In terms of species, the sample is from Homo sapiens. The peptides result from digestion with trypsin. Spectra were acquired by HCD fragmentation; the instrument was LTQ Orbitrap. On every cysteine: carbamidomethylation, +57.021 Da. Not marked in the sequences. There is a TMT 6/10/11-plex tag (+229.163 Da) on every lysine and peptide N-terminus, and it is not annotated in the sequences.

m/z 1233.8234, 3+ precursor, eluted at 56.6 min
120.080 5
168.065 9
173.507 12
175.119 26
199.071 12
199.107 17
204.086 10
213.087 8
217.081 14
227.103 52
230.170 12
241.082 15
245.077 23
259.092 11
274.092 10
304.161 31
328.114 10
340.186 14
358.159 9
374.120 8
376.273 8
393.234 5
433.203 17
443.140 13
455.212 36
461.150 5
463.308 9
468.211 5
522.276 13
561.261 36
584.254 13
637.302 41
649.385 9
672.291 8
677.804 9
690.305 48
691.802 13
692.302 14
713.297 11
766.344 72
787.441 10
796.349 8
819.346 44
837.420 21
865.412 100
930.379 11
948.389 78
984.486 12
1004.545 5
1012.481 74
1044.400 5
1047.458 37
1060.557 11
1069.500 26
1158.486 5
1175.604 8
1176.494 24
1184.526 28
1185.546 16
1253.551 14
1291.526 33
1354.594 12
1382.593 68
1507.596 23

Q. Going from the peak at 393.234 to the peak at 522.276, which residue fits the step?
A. The distance between the peaks is 129.042, which fits the residue mass of glutamate (E), 129.043.

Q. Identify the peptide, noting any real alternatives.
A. YEDEVFGDS(+79.97)EPELDEESEDEVEEEQEER
Chance of being right: 99%
Alternatives: none found

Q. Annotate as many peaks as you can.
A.
120.080: immonium F
175.119: y1
199.071: internal-ES-H2O
199.107: internal-EP-CO
217.081: internal-ES
227.103: internal-EP
230.170: cleaved tag
241.082: internal-EE-H2O
245.077: internal-ED
259.092: internal-EE
304.161: y2
340.186: internal-PEL
358.159: internal-ELD
374.120: internal-EDE
393.234: b1
433.203: y3
455.212: internal-PELD
461.150: internal-DEES
522.276: b2
561.261: y4
584.254: internal-PELDE
637.302: b3
672.291: y5-H2O
690.305: y5
713.297: internal-PELDEE
766.344: b4
819.346: y6
837.420: a5
865.412: b5
930.379: y7-H2O
948.389: y7
984.486: a6
1012.481: b6
1047.458: y8
1069.500: b7
1158.486: y9-H2O
1176.494: y9
1184.526: b8
1253.551: b9-H3PO4
1291.526: y10
1382.593: b10-H3PO4
1507.596: y12

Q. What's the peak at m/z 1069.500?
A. The peak at m/z 1069.500 is the ion b7, which here means the first 7 residues (YEDEVFG), charge 1+.

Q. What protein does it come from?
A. Ras GTPase-activating protein-binding protein 2 (G3BP2, Q9UN86), residues 133 to 160.

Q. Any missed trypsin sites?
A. Count: 0.

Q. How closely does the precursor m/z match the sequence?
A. From the calculated m/z, 1233.8246, an error of -1.0 ppm follows.